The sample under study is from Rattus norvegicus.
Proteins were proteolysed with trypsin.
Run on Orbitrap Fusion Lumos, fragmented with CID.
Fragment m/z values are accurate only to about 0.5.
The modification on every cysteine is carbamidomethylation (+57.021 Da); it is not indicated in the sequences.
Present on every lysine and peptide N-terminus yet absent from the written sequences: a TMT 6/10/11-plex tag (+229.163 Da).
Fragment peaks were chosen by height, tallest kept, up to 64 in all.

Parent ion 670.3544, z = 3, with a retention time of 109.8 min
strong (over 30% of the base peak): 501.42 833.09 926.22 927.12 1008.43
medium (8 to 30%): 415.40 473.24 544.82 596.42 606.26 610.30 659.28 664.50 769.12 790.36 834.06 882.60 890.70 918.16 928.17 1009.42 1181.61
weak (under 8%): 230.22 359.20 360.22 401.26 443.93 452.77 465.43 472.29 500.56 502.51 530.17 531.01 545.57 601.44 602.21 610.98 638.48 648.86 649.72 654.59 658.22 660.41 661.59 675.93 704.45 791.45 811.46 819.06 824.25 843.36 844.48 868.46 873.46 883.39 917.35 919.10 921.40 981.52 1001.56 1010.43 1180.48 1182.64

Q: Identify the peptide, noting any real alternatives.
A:
1. LKEGDSMMGEQVAR, probability 0.99

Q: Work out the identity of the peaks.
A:
501.42 b5++
1008.43 y9
833.09 b11++
769.12 b10++
918.16 b13++
1009.42 y9 13C
664.50 p-H2O+++
415.40 b3++
610.30 b7++
882.60 b12++
659.28 y6
544.82 b6++
473.24 y4
790.36 y7
868.46 b4-H2O
704.45 b9++
675.93 b8++
1180.48 y11
660.41 y6 13C
921.40 y8
811.46 b3-H2O
602.21 y5
791.45 y7 13C
1001.56 b5

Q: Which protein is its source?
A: Prostaglandin reductase 1 (Ptgr1, P97584), residues 57 to 70.

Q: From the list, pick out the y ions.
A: y4, y5, y6, y7, y8, y9 and y11.

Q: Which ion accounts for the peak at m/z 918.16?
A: The peak at m/z 918.16 is the ion b13++, which here means the first 13 residues (LKEGDSMMGEQVA), charge 2+.

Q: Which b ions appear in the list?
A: b3, b5, b6, b7, b8, b9, b10, b11, b12 and b13.